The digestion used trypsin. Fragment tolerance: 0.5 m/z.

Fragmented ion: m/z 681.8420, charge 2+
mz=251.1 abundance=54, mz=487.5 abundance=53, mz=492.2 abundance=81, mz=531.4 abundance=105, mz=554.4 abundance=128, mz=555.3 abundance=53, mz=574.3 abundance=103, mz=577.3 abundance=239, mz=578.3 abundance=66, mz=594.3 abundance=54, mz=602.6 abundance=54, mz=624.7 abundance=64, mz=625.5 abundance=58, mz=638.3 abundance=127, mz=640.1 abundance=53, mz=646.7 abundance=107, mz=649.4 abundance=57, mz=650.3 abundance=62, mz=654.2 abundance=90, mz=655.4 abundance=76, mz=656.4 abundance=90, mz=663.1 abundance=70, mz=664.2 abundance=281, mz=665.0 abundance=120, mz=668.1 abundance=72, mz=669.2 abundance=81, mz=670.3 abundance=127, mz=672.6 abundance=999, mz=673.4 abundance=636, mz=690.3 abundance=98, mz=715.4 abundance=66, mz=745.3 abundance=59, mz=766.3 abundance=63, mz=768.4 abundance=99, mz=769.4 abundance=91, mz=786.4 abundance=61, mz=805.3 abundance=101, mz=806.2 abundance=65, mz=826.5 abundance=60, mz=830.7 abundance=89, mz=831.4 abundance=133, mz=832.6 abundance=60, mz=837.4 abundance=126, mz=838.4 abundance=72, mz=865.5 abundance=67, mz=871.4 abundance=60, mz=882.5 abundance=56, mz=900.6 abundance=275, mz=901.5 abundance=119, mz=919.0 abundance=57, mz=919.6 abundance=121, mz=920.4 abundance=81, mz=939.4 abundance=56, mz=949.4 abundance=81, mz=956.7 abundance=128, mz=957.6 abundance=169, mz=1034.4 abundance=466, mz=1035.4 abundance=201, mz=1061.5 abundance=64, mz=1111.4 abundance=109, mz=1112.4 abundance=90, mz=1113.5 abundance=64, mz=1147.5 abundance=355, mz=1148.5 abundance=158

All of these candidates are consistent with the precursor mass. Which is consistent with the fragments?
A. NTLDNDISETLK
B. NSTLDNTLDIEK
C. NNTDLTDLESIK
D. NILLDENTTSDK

Candidate A. How many b and y ions match? 10 for A, 3 for B, 3 for C and 2 for D.

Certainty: confident
Fragment matches: y5 = 577.3, y6 = 690.3, y7 = 805.3, y8 = 919.6, y9 = 1034.4, y10 = 1147.5, y10^2 = 574.3, b7 = 786.4, b6-NH3 = 656.4, b7-H2O = 768.4, precursor-H2O^2 = 672.6, y5 isotope = 578.3, y7 isotope = 806.2, y8 isotope = 920.4, y9 isotope = 1035.4, y10 isotope = 1148.5